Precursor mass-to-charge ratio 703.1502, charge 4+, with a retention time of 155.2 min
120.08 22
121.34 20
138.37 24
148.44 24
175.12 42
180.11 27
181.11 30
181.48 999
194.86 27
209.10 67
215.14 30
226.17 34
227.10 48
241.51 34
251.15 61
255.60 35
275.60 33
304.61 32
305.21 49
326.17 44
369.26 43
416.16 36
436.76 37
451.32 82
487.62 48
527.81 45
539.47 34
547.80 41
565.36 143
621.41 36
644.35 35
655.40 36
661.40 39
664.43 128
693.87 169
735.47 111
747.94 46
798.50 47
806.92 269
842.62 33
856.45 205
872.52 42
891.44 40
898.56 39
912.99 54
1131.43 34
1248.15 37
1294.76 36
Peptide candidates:
  [+304.2071]-K[+304.2071]W[+15.9949]DTC[+57.0215]APEVILHAVGGK[+304.2071] (confidence 75%)
Measured neutral mass: 2808.572 Da
Identified fragments:
806.92,b8++
856.45,b9++
693.87,b6++
565.36,y3+
664.43,y4+
735.47,y5+
451.32,y1+
912.99,b10++
305.21,whole tag
527.81,b3++
326.17,internal PEV
369.26,b1++
872.52,y6+
436.76,y6++
655.40,y10-NH3++

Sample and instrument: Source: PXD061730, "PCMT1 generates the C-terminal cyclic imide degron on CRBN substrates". Organisms in this study: Homo sapiens and Mus musculus. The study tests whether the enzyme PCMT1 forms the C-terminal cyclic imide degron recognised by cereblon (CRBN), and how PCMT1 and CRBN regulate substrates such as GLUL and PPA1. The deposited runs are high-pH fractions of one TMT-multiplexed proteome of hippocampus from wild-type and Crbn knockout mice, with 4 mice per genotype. Recorded for this sample: run type: fraction series; material: hippocampus; tmt channels: wild type and Crbn knockout mice (4 each); fraction: 7. For digestion, trypsin was used. Spectra were recorded on Orbitrap Eclipse using HCD fragmentation.